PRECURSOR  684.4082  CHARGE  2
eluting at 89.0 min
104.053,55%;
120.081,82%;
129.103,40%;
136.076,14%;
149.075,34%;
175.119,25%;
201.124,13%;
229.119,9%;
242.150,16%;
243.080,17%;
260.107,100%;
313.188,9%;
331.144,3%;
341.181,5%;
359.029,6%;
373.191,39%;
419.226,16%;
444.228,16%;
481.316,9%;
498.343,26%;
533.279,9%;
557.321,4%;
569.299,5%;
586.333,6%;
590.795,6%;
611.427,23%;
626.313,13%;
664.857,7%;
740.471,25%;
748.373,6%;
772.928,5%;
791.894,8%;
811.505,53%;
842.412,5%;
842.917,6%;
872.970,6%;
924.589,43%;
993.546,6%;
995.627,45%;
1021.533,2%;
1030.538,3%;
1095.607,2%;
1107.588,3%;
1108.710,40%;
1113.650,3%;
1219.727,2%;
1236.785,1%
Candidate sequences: {"MQLALAEIPLLR": 0.99}
PTMs: none | Chemical formula: C62H110N16O16S | Calculated monoisotopic mass: 1366.8006 Da | Matched intensity: 62% | Backbone bonds with an ion: 8 of 11 | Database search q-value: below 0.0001 | Neutral mass: 1366.802 Da
Peak assignments:
- imm M, 104.053
- y(1), 175.119
- int. QL, 242.150
- b(2)-NH3, 243.080
- b(2), 260.107
- int. QLA, 313.188
- b(3), 373.191
- b(4), 444.228
- y(4)-NH3, 481.316
- y(4), 498.343
- y(5), 611.427
- y(6), 740.471
- y(7), 811.505
- y(8), 924.589
- y(9), 995.627
- y(10), 1108.710

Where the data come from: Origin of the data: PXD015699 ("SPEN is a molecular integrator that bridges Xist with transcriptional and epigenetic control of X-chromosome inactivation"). The sample was prepared from Mus musculus. Sample conditions: material: nuclear extract; extract: GFP-trap immunoprecipitate. Proteins were subjected to digestion with trypsin. Fragmentation by HCD; spectra measured on Q Exactive HF-X.